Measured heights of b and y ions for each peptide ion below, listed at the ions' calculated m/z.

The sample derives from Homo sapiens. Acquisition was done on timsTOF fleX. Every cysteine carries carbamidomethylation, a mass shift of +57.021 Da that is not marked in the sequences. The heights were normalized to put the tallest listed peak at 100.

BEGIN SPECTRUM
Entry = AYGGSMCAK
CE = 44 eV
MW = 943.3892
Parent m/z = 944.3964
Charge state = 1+
mass	Int.	Ion
378.181	65	y3
567.223	70	b6
596.253	98	y5
653.275	86	y6
710.296	100	y7
798.291	27	b8
END SPECTRUM

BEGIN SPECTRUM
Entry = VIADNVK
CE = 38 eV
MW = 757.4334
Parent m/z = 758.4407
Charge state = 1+
mass	Int.	Ion
360.224	64	y3
475.251	59	y4
513.267	73	b5
546.288	66	y5
612.335	100	b6
659.372	22	y6
END SPECTRUM

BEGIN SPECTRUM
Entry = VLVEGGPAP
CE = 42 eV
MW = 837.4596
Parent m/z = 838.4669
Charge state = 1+
mass	Int.	Ion
312.228	31	b3
341.182	72	y4
398.203	78	y5
441.271	50	b4
498.292	100	b5
527.246	25	y6
555.314	89	b6
626.314	59	y7
652.366	56	b7
723.404	90	b8
739.398	75	y8
END SPECTRUM

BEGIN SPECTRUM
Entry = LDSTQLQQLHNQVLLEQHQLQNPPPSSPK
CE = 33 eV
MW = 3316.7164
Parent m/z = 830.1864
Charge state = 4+
mass	Int.	Ion
229.118	100	b2
417.198	48	b4
418.230	55	y4
545.257	57	b5
612.335	64	y6
658.341	64	b6
703.855	71	b12^2+
709.388	71	y7
753.389	21	b13^2+
809.931	75	b14^2+
850.442	99	y15^2+
866.473	72	b15^2+
906.984	88	y16^2+
951.489	67	y9
995.024	59	b17^2+
1020.547	51	y18^2+
1063.553	10	b18^2+
END SPECTRUM

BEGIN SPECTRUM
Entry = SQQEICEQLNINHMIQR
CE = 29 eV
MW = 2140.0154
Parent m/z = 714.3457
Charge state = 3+
mass	Int.	Ion
344.156	76	b3
416.262	52	y3
473.199	35	b4
586.283	74	b5
633.840	86	y10^2+
684.361	100	y5
698.362	76	y11^2+
778.377	39	y12^2+
798.404	84	y6
834.919	94	y13^2+
899.440	58	y14^2+
963.470	68	y15^2+
1025.531	35	y8
END SPECTRUM

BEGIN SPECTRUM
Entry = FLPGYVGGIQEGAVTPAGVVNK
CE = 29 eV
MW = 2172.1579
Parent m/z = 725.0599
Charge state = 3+
mass	Int.	Ion
261.160	33	b2
342.706	58	y7^2+
360.224	42	y3
393.229	48	y8^2+
516.314	35	y5
578.297	53	b5
587.351	33	y6
677.366	16	b6
684.404	100	y7
734.387	45	b7
748.907	38	y16^2+
785.452	75	y8
791.409	17	b8
798.441	45	y17^2+
884.520	47	y9
904.493	34	b9
955.557	42	y10
957.010	55	y20^2+
1012.579	9	y11
1013.552	52	y21^2+
1141.621	28	y12
1218.615	6	b12
1289.652	18	b13
1388.721	31	b14
END SPECTRUM

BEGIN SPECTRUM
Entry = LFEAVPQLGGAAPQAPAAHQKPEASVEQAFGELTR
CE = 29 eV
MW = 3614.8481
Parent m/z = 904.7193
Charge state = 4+
mass	Int.	Ion
261.160	39	b2
390.202	39	b3
461.239	53	b4
461.243	61	y8^2+
560.308	100	b5
575.299	57	y10^2+
575.315	49	y5
722.383	35	y6
767.381	37	y14^2+
785.419	40	b7
793.420	35	y7
898.503	36	b8
921.479	23	y8
955.525	36	b9
1035.024	39	y19^2+
1083.551	63	y20^2+
1154.620	25	b12
1183.098	37	y22^2+
1231.625	15	y23^2+
1549.788	5	b31^2+
END SPECTRUM

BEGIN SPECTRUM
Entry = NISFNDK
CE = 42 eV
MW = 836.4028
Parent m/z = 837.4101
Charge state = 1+
mass	Int.	Ion
228.134	42	b2
376.183	56	y3
523.251	33	y4
576.278	15	b5
610.283	58	y5
691.305	100	b6
723.367	35	y6
END SPECTRUM

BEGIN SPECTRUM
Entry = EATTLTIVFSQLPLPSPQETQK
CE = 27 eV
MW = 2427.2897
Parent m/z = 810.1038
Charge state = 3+
mass	Int.	Ion
275.171	60	y2
457.733	65	y8^2+
516.266	20	b5
562.801	92	y10^2+
617.314	49	b6
619.343	56	y11^2+
683.372	59	y12^2+
730.373	55	y6
730.398	17	b7
817.405	17	y7
829.467	45	b8
849.957	100	y15^2+
906.499	36	y16^2+
914.458	59	y8
957.023	55	y17^2+
976.535	7	b9
1013.565	30	y18^2+
1064.088	15	y19^2+
1124.595	61	y10
1304.710	29	b12
END SPECTRUM

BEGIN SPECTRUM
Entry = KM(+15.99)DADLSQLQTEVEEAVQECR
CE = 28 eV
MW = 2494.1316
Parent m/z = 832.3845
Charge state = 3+
mass	Int.	Ion
276.138	6	b2
335.150	81	y2
462.202	42	b4
464.192	65	y3
509.747	69	b9^2+
560.259	45	y9^2+
573.777	100	b10^2+
577.229	67	b5
592.251	76	y4
624.300	60	b11^2+
624.780	47	y10^2+
675.304	47	y11^2+
688.822	69	b12^2+
690.313	21	b6
691.319	24	y5
738.356	67	b13^2+
739.333	6	y12^2+
762.356	39	y6
777.345	35	b7
795.875	41	y13^2+
802.877	71	b14^2+
867.399	46	b15^2+
891.399	42	y7
902.917	89	b16^2+
903.420	44	y15^2+
905.403	36	b8
952.451	49	b17^2+
1016.481	31	b18^2+
1017.476	43	y17^2+
1018.487	20	b9
1020.441	19	y8
1081.002	71	b19^2+
1119.510	17	y9
1146.546	90	b10
1161.017	46	b20^2+
1248.552	25	y10
1349.600	40	y11
END SPECTRUM

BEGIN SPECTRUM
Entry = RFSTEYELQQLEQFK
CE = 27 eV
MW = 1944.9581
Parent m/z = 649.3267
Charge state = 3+
mass	Int.	Ion
294.181	29	y2
332.687	4	y5^2+
392.685	40	b6^2+
396.716	33	y6^2+
422.240	10	y3
457.206	35	b7^2+
460.745	56	y7^2+
492.257	29	b4
513.748	43	b8^2+
517.287	33	y8^2+
551.282	100	y4
577.777	54	b9^2+
621.299	85	b5
641.807	44	b10^2+
664.366	79	y5
698.349	35	b11^2+
762.870	47	b12^2+
784.362	28	b6
792.425	54	y6
826.899	37	b13^2+
900.434	24	b14^2+
913.405	55	b7
920.484	69	y7
1026.489	32	b8
1033.568	27	y8
1154.548	4	b9
1325.674	33	y10
END SPECTRUM